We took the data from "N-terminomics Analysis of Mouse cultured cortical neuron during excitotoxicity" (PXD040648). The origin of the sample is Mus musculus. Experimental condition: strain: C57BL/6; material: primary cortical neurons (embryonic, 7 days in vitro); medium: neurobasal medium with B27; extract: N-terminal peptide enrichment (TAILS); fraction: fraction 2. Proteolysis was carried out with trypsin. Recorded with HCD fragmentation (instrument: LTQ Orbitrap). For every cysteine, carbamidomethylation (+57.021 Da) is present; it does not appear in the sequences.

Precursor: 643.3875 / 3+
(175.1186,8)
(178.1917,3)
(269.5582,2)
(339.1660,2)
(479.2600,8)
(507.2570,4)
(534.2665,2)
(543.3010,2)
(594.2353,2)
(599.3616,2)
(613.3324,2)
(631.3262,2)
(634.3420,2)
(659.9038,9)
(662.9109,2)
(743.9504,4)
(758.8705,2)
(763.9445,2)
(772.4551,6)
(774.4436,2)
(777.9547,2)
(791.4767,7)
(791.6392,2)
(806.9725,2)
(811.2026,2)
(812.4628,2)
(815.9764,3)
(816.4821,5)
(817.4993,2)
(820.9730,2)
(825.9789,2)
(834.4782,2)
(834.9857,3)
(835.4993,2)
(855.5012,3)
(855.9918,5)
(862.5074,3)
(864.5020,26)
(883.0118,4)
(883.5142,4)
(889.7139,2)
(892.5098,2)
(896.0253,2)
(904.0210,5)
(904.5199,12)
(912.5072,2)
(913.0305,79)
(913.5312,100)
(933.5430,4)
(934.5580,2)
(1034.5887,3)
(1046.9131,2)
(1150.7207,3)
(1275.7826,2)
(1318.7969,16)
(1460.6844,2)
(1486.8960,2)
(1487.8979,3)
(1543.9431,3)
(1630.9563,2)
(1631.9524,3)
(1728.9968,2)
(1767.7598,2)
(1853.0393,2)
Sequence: [Dimethyl:2H(4)]-APPSGPAPAGK[Dimethyl:2H(4)]AAPK[Dimethyl:2H(4)]GTSNR
Reliability: 0.90
Modifications: a deuterated dimethyl label on the N-terminus, a deuterated dimethyl label on K11 and a deuterated dimethyl label on K15; Formula: C84H130[2H]12N26O25; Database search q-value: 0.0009; Measured neutral mass: 1927.141 Da
Ions assigned:
(175.1186,8) y1
(178.1917,3) n/a
(269.5582,2) n/a
(339.1660,2) int. PPSG
(479.2600,8) n/a
(507.2570,4) int. PPSGPA
(534.2665,2) y5
(543.3010,2) n/a
(594.2353,2) n/a
(599.3616,2) n/a
(613.3324,2) n/a
(631.3262,2) n/a
(634.3420,2) n/a
(659.9038,9) y13++
(662.9109,2) n/a
(743.9504,4) y15++
(758.8705,2) n/a
(763.9445,2) y16-NH3++
(772.4551,6) y16++
(774.4436,2) y7-NH3
(777.9547,2) n/a
(791.4767,7) y7
(791.6392,2) n/a
(806.9725,2) y17-H2O++
(811.2026,2) n/a
(812.4628,2) n/a
(815.9764,3) y17++
(816.4821,5) y17++ M+1
(817.4993,2) n/a
(820.9730,2) n/a
(825.9789,2) n/a
(834.4782,2) n/a
(834.9857,3) n/a
(835.4993,2) n/a
(855.5012,3) y18-H2O++
(855.9918,5) y18-NH3++
(862.5074,3) y8
(864.5020,26) y18++
(883.0118,4) n/a
(883.5142,4) n/a
(889.7139,2) n/a
(892.5098,2) n/a
(896.0253,2) n/a
(904.0210,5) y19-H2O++
(904.5199,12) y19-NH3++
(912.5072,2) n/a
(913.0305,79) y19++
(913.5312,100) y19++ M+1
(933.5430,4) y9
(934.5580,2) n/a
(1034.5887,3) n/a
(1046.9131,2) n/a
(1150.7207,3) y11
(1275.7826,2) n/a
(1318.7969,16) y13
(1460.6844,2) n/a
(1486.8960,2) y15
(1487.8979,3) y15 M+1
(1543.9431,3) y16
(1630.9563,2) y17
(1631.9524,3) y17 M+1
(1728.9968,2) n/a
(1767.7598,2) n/a
(1853.0393,2) n/a